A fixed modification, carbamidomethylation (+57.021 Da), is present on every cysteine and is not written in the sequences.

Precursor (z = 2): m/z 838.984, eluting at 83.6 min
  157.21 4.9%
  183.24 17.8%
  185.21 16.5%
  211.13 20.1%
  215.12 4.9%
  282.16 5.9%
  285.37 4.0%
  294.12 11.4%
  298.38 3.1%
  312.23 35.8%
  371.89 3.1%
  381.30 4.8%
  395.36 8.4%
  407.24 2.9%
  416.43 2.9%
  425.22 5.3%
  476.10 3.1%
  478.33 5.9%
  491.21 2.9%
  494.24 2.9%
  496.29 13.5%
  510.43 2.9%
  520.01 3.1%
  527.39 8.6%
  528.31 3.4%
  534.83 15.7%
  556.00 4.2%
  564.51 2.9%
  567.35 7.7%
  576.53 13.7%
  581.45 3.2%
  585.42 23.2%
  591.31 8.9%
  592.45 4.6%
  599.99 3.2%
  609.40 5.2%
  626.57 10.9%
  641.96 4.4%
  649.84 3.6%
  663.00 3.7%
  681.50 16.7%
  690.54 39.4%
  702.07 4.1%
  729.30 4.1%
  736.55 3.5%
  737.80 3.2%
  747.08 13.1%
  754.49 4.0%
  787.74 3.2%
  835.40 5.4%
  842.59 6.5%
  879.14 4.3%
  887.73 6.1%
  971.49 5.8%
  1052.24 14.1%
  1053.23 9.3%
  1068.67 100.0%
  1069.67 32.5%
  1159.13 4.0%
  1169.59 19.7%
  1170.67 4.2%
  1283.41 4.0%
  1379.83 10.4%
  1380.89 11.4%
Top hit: LALPLTPETDVPAALR [firm]
Modifications: none
Theoretical neutral mass: 1675.9509 Da
Share of listed intensity explained: 55%
Bonds covered: 8 of 15
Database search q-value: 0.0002
Order not fixed by the main ion series: L1-A2, P7-E8, T9-D10, P12-R16
Fragment ions: 185.21 -> b2 | 298.38 -> b3 | 395.36 -> b4 | 510.43 -> y5-NH3 | 527.39 -> y5 | 528.31 -> y5 isotope | 534.83 -> y10++ | 576.53 -> y11-H2O++ | 581.45 -> a6 | 585.42 -> y11++ | 626.57 -> y6 | 641.96 -> y12++ | 681.50 -> y13-H2O++ | 690.54 -> y13++ | 747.08 -> y14++ | 842.59 -> y8 | 1068.67 -> y10 | 1069.67 -> y10 isotope | 1169.59 -> y11 | 1170.67 -> y11 isotope | 1379.83 -> y13

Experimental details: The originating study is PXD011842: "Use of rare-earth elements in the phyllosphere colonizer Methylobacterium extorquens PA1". Species sampled: Methylorubrum extorquens PA1. Recorded for this sample: strain: PA1; material: bacterial cells. Enzyme used for proteolysis: trypsin. Instrument used: Orbitrap Fusion. Fragmentation used: HCD. The fragment scans are low resolution (about ±0.5 m/z).